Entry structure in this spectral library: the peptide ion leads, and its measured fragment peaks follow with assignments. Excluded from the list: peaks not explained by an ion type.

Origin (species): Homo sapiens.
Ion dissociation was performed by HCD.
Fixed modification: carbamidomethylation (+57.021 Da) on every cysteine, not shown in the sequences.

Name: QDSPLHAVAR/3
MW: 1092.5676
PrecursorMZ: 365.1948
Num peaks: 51
110.071 54 immonium H
143.118 6 internal-AV-CO
157.097 6 internal-SP-CO
158.092 4 y1-NH3
171.113 5 internal-AV
175.071 5 internal-DS-CO
175.119 17 y1
181.108 2 internal-HA-CO
183.149 20 internal-PL-CO
185.092 5 internal-SP
203.065 2 internal-DS
209.103 7 internal-HA
211.144 4 internal-PL
223.154 2 internal-LH-CO
226.082 6 b2-H2O
227.066 12 b2-NH3
229.129 9 y2-NH3
244.092 2 b2
246.155 15 y2
251.150 9 internal-LH
255.157 22 y7³⁺
277.163 78 y5²⁺
280.166 2 internal-SPL-H2O
284.169 4 y8³⁺
298.175 2 internal-SPL
313.113 9 b3-H2O
314.097 2 b3-NH3
322.188 2 internal-LHA
330.659 11 b6-H2O²⁺
333.705 20 y6²⁺
345.223 31 y3
348.203 6 internal-PLH
359.192 25 precursor-H2O³⁺
379.206 2 internal-HAVA
382.231 40 y7²⁺
399.233 2 y4-NH3
410.166 3 b4-H2O
411.148 3 b4-NH3
416.260 100 y4
416.740 2 y8-H2O²⁺
419.239 2 internal-PLHA
425.747 20 y8²⁺
435.234 2 internal-SPLH
474.256 6 y9-H2O²⁺
483.261 5 y9²⁺
523.250 28 b5-H2O
536.293 2 y5-NH3
553.320 62 y5
661.296 3 b6-NH3
666.403 17 y6
763.456 5 y7
Chance of being right: 0.99

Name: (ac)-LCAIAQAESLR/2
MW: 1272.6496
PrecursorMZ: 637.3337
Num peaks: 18
175.119 14 y1
288.203 3 y2
316.133 16 b2
359.175 3 a3
369.161 3 b3-H2O
375.235 19 y3
387.171 31 b3
472.260 10 a4
500.255 10 b4
504.279 14 y4
575.313 22 y5
685.364 3 y6-H2O
686.345 4 y6-NH3
703.378 38 y6
757.391 3 y7-NH3
774.412 100 y7
887.492 24 y8
958.539 5 y9
Chance of being right: 0.99

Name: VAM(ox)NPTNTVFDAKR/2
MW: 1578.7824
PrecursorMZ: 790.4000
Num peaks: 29
120.081 5 immonium F
143.118 3 a2
171.113 17 b2
175.119 20 y1
219.078 3 internal-AM(ox)
254.148 4 b3-CH4SO
262.084 22 internal-M(ox)N
313.149 4 internal-NPT
318.148 15 b3
333.121 8 internal-AM(ox)N
374.252 25 y3
432.190 14 b4
489.279 7 y4
574.804 20 y10²⁺
618.325 17 y5-H2O
631.828 14 y11²⁺
636.347 26 y5
705.342 7 y12²⁺
735.412 19 y6
758.397 18 precursor-CH4SO²⁺
781.883 6 precursor-NH3²⁺
836.461 17 y7
950.516 26 y8
1051.548 15 y9
1130.594 6 y10-H2O
1131.580 8 y10-NH3
1148.608 100 y10
1262.653 24 y11
1263.647 25 y11 iso1
Chance of being right: 0.99